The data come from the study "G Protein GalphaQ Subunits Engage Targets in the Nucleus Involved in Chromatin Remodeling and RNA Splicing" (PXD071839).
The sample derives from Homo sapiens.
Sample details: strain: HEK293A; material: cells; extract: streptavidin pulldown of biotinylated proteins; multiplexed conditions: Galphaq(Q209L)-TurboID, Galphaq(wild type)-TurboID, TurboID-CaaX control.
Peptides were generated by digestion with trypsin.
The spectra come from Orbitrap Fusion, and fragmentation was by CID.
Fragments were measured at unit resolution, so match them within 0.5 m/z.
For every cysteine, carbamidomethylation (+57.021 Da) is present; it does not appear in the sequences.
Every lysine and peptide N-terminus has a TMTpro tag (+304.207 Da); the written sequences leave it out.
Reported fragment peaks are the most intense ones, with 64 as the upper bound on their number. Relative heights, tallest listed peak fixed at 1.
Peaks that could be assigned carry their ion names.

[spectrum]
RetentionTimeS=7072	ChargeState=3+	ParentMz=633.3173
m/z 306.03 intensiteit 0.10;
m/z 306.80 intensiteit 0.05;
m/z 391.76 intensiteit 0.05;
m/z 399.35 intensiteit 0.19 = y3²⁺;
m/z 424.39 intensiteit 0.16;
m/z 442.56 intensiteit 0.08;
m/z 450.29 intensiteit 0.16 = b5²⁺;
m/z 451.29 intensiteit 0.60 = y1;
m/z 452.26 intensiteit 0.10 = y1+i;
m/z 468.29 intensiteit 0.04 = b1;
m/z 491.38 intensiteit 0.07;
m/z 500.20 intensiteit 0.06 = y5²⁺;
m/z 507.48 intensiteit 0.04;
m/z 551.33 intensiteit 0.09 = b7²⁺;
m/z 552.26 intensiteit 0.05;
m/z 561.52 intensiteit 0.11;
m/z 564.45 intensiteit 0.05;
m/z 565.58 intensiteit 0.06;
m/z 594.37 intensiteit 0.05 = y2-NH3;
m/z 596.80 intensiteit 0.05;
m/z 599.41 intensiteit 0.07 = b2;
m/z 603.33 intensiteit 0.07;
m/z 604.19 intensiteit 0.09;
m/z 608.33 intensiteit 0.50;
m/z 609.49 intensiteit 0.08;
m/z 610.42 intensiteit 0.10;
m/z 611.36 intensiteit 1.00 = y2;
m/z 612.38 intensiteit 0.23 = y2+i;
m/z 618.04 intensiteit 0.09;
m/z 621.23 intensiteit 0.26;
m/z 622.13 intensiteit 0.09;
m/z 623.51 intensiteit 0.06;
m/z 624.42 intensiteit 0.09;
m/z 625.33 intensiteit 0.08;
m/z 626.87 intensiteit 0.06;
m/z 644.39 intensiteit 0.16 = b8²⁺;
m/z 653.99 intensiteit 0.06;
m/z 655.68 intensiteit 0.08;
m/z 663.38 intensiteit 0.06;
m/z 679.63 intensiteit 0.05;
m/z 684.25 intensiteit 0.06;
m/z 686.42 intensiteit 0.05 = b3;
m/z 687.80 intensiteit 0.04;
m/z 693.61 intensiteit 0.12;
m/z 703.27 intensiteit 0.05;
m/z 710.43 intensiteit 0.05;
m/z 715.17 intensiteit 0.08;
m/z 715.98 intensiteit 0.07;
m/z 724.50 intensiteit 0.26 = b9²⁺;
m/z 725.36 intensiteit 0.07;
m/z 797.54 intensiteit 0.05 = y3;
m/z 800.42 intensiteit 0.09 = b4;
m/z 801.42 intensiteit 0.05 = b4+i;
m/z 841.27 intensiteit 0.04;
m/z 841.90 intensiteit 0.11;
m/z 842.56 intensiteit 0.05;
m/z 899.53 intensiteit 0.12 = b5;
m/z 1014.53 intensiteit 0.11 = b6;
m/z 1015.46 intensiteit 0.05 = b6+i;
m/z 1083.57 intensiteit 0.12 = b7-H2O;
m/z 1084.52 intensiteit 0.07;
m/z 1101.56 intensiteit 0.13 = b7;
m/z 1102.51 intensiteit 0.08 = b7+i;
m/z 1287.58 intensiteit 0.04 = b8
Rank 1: YMSNVDSWCK (prob. 0.99)
Formula: C71[13C]14H130N16[15N]4O24S2 | Monoisotopic mass: 1896.9359 Da | Precursor mass error: -3.1 ppm | Matched intensity: 53% | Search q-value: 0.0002 | Source protein: Triple functional domain protein (TRIO, O75962) | Position in protein: 457-466 | Organism: Homo sapiens | Observed mass: 1896.930 Da | Residues whose order the peaks leave open: none